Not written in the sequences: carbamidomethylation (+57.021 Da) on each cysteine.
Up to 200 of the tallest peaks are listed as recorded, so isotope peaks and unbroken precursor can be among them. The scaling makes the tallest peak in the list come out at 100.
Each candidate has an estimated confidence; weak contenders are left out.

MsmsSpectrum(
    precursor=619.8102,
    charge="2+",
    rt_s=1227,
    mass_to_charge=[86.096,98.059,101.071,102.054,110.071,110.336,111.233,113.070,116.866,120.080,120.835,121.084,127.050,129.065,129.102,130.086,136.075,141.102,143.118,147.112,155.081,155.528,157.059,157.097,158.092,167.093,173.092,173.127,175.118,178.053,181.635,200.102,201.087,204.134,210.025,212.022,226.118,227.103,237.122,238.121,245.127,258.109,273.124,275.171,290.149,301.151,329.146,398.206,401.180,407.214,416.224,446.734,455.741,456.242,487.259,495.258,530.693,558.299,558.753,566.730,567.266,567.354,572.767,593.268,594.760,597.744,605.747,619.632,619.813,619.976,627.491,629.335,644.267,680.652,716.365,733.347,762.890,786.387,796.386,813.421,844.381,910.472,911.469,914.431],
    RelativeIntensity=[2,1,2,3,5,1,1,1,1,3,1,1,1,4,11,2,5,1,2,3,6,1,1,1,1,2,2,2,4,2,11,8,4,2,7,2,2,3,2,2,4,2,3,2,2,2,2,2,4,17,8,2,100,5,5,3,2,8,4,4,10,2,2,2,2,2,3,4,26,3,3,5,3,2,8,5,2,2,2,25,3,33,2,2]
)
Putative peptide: AGAEPPSAAAPSGR
Probability correct: 0.99
Mods: none; Molecular formula: C51H83N17O19; Calculated monoisotopic mass: 1237.6051 Da; Explained intensity: 64%; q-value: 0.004
What each peak is: a2 (101.071) | imm. E (102.054) | b2 (129.065) | y1-NH3 (158.092) | int(AE-CO) (173.092) | y1 (175.118) | b3 (200.102) | int(AE) (201.087) | int(EP) (227.103) | int(GAE) (258.109) | a4 (301.151) | b4 (329.146) | y9-H2O(2+) (398.206) | y9(2+) (407.214) | y4 (416.224) | y10-H2O(2+) (446.734) | y10(2+) (455.741) | y10(2+) 13C (456.242) | y5 (487.259) | int(PPSAAA) (495.258) | y6 (558.299) | prec(2+) (619.813) | y7 (629.335) | y8 (716.365) | y9-NH3 (796.386) | y9 (813.421) | y10 (910.472) | y10 13C (911.469)

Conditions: This sample is of Mus musculus origin. Sample conditions: material: keratinocytes; genotype: Cre-inducible TurboID-MAP3K1 transgenic. The enzyme used for digestion was trypsin. The instrument was Orbitrap Eclipse, and the fragmentation method was HCD.